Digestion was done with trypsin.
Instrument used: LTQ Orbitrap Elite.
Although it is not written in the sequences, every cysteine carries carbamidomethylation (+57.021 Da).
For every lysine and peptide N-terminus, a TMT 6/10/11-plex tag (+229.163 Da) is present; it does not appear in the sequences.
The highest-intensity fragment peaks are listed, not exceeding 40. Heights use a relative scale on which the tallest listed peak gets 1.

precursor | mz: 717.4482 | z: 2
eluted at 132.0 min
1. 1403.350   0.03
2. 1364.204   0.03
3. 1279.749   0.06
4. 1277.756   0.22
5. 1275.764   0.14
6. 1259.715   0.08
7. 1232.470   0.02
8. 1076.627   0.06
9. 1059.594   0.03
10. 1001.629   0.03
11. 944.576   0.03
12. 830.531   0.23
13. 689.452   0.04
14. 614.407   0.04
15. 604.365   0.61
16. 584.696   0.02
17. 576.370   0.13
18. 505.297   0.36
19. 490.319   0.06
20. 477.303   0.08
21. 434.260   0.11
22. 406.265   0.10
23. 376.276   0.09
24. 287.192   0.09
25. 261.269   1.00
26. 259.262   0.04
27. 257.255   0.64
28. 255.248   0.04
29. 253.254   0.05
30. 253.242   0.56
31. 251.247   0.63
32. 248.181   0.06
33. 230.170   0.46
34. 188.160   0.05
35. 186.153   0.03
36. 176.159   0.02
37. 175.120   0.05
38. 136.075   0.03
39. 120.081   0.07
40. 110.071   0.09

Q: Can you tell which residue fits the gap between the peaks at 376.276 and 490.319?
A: For a gap of 114.043, the match is asparagine (N), with residue mass 114.043.

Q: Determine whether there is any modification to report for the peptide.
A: No, none.

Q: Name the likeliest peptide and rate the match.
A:
- GFAVIINNK (confidence 99%)

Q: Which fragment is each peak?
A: y1 +K 376.276; y2 +N 490.319; b1 +G 287.192; b2 +F 434.260; b3 +A 505.297; b4 +V 604.365; b6 +II 830.531; b7 +N 944.576; a2 406.265; a3 477.303; a4 576.370; immonium F 120.081; whole tag 230.170